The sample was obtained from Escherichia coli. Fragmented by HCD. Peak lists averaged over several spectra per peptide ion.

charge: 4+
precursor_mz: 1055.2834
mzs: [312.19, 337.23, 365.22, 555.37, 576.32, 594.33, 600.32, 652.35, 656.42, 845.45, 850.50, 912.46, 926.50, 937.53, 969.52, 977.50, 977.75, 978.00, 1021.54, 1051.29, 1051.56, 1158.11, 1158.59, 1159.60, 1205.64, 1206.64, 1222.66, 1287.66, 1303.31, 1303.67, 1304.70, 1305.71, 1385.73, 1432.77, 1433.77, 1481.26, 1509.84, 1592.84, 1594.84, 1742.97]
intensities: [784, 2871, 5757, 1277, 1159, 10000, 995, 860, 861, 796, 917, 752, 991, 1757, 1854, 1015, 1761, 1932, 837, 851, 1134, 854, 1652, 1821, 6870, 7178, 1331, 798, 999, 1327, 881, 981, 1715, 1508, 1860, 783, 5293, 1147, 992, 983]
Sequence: LPTPWGDFLMVGFEELATGHDHVALVYGDISGHTPVLAR
Confidence in the match: 0.90
Molecular formula: C194H289N49O55S; Calculated mass: 4217.1044 Da; Matched intensity: 39%; Protein match: GTP cyclohydrolase-2 (ribA, P0A7I7); Residues: 11-49; Residues whose order the peaks leave open: L1-T3, P4-G6, D7-V11, G12-A17, T18-V26, G28-I30, G32-H33, T34-R39
Peak labels:
mz,ion
312.19,b3
652.35,b6
656.42,y6
850.50,y8
937.53,y9
977.50,y36(4+)
977.75,y36(4+) iso1
978.00,y36(4+) iso2
1158.11,y22(2+)
1158.59,y22(2+) iso1
1205.64,y12-17
1206.64,y12-17 iso1
1222.66,y12
1385.73,y13
1481.26,y28(2+)